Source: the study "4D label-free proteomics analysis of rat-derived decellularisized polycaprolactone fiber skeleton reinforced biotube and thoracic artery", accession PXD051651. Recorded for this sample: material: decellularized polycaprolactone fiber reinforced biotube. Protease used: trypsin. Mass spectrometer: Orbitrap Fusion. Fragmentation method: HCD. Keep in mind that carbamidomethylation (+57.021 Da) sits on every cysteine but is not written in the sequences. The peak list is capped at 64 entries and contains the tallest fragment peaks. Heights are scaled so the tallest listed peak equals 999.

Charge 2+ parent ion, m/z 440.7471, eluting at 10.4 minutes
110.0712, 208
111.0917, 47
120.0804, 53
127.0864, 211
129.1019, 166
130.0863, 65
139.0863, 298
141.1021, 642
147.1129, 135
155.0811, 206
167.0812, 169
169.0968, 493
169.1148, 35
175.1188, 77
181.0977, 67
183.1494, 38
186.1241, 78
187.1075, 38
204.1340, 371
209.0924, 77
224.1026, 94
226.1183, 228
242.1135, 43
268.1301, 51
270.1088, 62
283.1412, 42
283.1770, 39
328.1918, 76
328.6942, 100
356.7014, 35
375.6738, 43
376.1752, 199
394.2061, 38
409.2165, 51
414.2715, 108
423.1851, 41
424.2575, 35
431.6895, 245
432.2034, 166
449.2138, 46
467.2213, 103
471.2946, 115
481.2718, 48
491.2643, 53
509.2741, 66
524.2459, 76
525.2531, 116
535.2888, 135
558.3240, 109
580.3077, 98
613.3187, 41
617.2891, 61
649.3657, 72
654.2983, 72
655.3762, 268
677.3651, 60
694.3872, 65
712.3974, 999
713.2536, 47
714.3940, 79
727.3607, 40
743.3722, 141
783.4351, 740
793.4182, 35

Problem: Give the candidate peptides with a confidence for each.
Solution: PAGPSGPIGK
Estimated probability: 0.99

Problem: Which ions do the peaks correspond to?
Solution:
y8	712.3974
y9	783.4351
a2	141.1021
b2	169.0968
y2	204.1340
y7	655.3762
b3	226.1183
internal-GP-CO	127.0864
internal-GP	155.0811
y1-H2O	129.1019
y1	147.1129
y5	471.2946
y6	558.3240
y4	414.2715
b6	467.2213
internal-GPS-H2O	224.1026
y2-H2O	186.1241
y7²⁺	328.1918
a8	649.3657
internal-PSGPIG	509.2741
y1-NH3	130.0863
y8-H2O	694.3872
b8	677.3651
b6-H2O	449.2138
internal-GPS	242.1135
y2-NH3	187.1075
y8²⁺	356.7014

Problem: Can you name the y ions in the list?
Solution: y1, y2, y4, y5, y6, y7, y8 and y9.

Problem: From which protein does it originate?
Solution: Collagen alpha-2(I) chain (Col1a2, P02466), residues 1061 to 1070.

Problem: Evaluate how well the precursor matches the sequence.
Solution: Compared with the calculated m/z (440.7480), the error amounts to -2.0 ppm.

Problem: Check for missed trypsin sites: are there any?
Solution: No.